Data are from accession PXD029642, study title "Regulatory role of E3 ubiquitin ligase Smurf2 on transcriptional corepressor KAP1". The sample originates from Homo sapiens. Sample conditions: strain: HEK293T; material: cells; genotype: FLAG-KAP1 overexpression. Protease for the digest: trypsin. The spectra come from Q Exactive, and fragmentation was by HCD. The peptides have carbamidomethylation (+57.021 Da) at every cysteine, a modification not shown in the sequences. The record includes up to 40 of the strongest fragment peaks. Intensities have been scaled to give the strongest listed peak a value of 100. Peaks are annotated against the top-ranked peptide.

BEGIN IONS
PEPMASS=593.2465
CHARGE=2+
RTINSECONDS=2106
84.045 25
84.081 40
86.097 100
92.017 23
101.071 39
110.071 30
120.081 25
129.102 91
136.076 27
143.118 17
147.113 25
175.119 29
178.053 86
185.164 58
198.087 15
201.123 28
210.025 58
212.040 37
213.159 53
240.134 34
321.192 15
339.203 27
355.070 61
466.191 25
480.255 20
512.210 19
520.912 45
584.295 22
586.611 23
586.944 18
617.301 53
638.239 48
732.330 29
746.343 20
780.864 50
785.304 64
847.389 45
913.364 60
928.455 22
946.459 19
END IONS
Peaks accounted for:
175.119 → y1
84.045 → Imm-E-H2O
86.097 → Imm-L/I
120.081 → Imm-F
Proposed peptides:
  CSDLEGSDFR - 55%
Neutral mass: 1184.478 Da